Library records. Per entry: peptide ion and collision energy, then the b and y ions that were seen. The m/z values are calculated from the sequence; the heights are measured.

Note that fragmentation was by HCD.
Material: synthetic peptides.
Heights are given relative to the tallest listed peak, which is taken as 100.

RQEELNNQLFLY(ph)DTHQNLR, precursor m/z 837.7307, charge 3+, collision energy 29
175.119 19 y1
285.167 3 b2
288.203 7 y2
334.185 14 y5²⁺
384.709 20 y6²⁺
385.693 2 b6²⁺
402.246 19 y3
414.210 6 b3
442.223 12 y7²⁺
442.715 40 b7²⁺
506.744 73 b8²⁺
530.305 33 y4
543.252 20 b4
563.286 48 b9²⁺
563.737 21 y8²⁺
620.280 45 y9²⁺
636.820 17 b10²⁺
656.336 27 b5
667.363 27 y5
693.362 5 b11²⁺
693.814 100 y10²⁺
750.356 26 y11²⁺
768.411 23 y6
770.379 35 b6
814.385 2 y12²⁺
871.406 6 y13²⁺
872.391 2 b13²⁺
883.438 42 y7
884.422 36 b7
928.428 3 y14²⁺
991.444 8 b15²⁺
1012.481 65 b8
1055.473 9 b16²⁺
1112.495 6 b17²⁺
1125.565 67 b9
1126.468 70 y8
1169.037 6 b18²⁺
1239.552 61 y9
1272.633 27 b10
1385.717 6 b11
1386.620 61 y10
1499.704 12 y11
1743.774 5 b13

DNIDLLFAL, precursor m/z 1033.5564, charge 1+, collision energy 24
230.077 3 b2
343.161 8 b3
350.207 3 y3
458.188 27 b4
463.292 8 y4
571.272 61 b5
684.356 100 b6
831.425 69 b7
902.462 83 b8

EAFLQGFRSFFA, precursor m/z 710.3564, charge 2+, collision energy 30
201.087 44 b2
237.123 29 y2
348.155 52 b3
461.239 7 b4
475.248 1 b8²⁺
480.240 4 y8²⁺
518.764 2 b9²⁺
536.782 2 y9²⁺
589.298 2 b5
627.325 11 y5
774.393 12 y6
831.415 100 y7
949.489 5 b8
959.473 81 y8
1036.521 6 b9
1072.557 33 y9
1183.589 19 b10
1219.626 11 y10

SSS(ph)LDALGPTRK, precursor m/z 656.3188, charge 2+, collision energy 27
147.113 6 y1
175.071 6 b2
303.214 4 y2
342.070 7 b3
371.732 7 y7²⁺
404.262 1 y3
429.246 5 y8²⁺
485.788 27 y9²⁺
501.314 22 y4
558.336 100 y5
569.287 17 y10²⁺
570.181 11 b5
612.803 2 y11²⁺
641.218 4 b6
671.420 39 y6
742.457 54 y7
754.302 3 b7
857.484 45 y8
970.568 31 y9
1137.566 2 y10
1165.525 4 b11

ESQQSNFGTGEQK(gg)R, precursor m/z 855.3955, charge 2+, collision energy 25
175.119 17 y1
345.140 6 b3
417.257 11 y2
473.199 13 b4
545.315 17 y3
560.231 8 b5
619.300 3 y10²⁺
674.358 7 y4
683.329 15 y11²⁺
731.379 42 y5
747.358 20 y12²⁺
790.874 12 y13²⁺
821.342 17 b7
832.427 24 y6
878.364 3 b8
889.449 100 y7
979.412 4 b9
1036.517 47 y8
1150.560 35 y9
1165.476 3 b11
1237.592 56 y10
1293.534 2 b12
1365.651 16 y11
1535.672 5 b13